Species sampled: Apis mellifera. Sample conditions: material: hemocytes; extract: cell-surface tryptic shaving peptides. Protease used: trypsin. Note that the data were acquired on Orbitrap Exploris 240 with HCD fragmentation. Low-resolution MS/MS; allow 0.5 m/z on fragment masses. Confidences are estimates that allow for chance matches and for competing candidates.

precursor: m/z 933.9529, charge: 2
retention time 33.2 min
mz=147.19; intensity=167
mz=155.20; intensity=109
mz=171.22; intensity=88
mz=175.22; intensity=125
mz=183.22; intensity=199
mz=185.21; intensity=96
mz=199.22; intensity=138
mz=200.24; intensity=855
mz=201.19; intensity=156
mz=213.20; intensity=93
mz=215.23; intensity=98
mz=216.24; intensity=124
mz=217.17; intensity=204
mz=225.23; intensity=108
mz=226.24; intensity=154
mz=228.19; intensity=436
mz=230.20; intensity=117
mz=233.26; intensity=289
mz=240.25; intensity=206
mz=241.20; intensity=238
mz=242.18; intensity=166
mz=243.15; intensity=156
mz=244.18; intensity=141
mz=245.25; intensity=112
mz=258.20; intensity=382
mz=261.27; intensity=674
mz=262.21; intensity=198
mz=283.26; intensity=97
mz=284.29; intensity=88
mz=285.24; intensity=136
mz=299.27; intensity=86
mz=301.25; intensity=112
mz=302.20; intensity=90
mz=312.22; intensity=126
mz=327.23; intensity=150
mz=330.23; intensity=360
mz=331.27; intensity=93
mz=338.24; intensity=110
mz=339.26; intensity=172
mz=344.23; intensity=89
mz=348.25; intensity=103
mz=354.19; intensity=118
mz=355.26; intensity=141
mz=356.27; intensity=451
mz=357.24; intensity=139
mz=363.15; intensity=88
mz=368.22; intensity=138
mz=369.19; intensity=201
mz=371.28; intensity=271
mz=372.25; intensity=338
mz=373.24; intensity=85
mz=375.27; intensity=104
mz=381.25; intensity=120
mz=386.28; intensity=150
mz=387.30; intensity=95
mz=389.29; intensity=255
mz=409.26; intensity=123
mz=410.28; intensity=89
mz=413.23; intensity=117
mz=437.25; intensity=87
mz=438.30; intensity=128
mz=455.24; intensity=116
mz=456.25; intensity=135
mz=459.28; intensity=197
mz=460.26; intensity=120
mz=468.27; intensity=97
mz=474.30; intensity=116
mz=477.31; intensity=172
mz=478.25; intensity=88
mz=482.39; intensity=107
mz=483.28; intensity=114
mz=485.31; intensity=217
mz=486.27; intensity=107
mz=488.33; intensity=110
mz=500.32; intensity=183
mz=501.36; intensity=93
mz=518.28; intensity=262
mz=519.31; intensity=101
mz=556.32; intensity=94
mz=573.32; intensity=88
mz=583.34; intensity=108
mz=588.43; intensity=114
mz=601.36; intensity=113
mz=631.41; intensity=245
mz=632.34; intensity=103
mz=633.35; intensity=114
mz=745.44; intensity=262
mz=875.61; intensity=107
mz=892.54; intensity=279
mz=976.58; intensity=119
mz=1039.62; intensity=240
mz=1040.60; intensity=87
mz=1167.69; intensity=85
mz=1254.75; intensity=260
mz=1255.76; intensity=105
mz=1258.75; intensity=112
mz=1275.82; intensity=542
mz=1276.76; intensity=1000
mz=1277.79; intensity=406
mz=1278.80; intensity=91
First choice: NLQEQSQFFNLEQNK
Estimated confidence: firm
Modified residues: none
Calculated mass: 1865.8908 Da
Mass error: +0.2 ppm
Share of listed intensity explained: 36%
Backbone bonds with an ion: 13 of 14
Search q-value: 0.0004
Observed mass: 1865.891 Da
Termini: one end was not made by the enzyme
Ion assignments: {"147.19": "y1", "200.24": "a2", "228.19": "b2", "261.27": "y2", "338.24": "b3-H2O", "339.26": "b3-NH3", "356.27": "b3", "357.24": "b3 M+1", "371.28": "y3-H2O", "372.25": "y3-NH3", "373.24": "y3-NH3 M+1", "389.29": "y3", "468.27": "b4-NH3", "485.31": "b4", "500.32": "y4-H2O", "518.28": "y4", "519.31": "y4 M+1", "631.41": "y5", "632.34": "y5 M+1", "745.44": "y6", "892.54": "y7", "1039.62": "y8", "1040.60": "y8 M+1", "1167.69": "y9", "1254.75": "y10", "1255.76": "y10 M+1"}